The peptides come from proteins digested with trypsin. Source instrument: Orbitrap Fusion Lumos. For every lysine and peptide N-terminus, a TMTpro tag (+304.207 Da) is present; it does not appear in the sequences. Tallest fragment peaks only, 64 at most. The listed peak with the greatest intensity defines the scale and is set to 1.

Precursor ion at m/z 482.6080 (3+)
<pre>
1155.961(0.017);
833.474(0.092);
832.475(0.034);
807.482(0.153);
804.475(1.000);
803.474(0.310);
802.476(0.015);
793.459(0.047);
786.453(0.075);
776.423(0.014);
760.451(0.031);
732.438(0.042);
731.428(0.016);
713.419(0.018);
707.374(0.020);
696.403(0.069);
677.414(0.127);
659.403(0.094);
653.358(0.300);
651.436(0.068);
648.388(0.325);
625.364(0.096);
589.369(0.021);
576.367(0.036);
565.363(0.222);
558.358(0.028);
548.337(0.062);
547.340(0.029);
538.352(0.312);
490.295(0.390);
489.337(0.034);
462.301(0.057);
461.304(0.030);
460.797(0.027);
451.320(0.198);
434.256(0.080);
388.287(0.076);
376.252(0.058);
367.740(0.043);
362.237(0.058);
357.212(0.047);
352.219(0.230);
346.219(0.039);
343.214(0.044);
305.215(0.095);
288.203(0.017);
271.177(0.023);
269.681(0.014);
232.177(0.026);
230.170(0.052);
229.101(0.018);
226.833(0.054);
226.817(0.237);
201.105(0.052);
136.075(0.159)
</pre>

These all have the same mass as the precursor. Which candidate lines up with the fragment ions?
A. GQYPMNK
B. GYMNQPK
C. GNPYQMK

A fits best. The counts of b and y ions that match are 7 for A, 2 for B and 2 for C.

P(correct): 0.99
Peaks accounted for: 136.075: immonium Y, 305.215: cleaved tag, 362.237: b1, 451.320: y1, 462.301: a2, 490.295: b2, 548.337: y2-NH3, 565.363: y2, 625.364: a3, 653.358: b3, 696.403: y3, 776.423: y4-NH3, 793.459: y4